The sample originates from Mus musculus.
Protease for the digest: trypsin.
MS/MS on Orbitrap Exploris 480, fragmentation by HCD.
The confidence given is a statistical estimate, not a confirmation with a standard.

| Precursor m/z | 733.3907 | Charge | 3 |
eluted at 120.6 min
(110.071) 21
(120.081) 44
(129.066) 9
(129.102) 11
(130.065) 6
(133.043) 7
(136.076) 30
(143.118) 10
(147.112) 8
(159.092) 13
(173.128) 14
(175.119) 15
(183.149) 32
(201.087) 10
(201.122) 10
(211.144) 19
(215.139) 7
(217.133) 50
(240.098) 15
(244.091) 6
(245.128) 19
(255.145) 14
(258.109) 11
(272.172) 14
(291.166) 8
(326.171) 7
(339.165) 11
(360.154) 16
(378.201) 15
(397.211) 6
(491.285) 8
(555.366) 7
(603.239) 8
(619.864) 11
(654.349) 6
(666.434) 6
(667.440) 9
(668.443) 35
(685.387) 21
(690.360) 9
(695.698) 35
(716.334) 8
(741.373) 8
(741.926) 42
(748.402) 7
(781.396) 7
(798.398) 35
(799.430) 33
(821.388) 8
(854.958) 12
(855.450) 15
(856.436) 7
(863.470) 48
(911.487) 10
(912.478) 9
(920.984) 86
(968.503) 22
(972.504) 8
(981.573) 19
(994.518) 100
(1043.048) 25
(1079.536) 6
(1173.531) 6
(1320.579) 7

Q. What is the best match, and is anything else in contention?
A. LPFDQDLMTRPTDLALVPR
Conf.: 99%

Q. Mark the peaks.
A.
imm. F 120.08
y(1) 175.12
a(2) 183.15
b(2) 211.14
internal PF-28 217.13
internal DQ 244.09
internal PF 245.13
y(2)-17 255.15
y(2) 272.17
internal PFD 360.15
y(5) 555.37
internal PFDQD 603.24
y(11)^2 619.86
y(6) 668.44
y(12)^2 685.39
y(18)^3 695.70
y(13)^2 741.93
y(15)-17^2 854.96
y(15)^2 863.47
y(16)-17^2 912.48
y(16)^2 920.98
y(9) 981.57
y(17)^2 994.52
y(18)^2 1043.05
Further peaks fit a co-eluting peptide: EQVC[Carbamidomethyl]SWLAEQGLGSYLSSGK [z=3] - y(1) 147.11, b(2) 258.11, y(3) 291.17, y(4) 378.20, y(5) 491.29, y(6) 654.35, y(7) 741.37, y(8) 798.40, y(9) 911.49, y(10) 968.50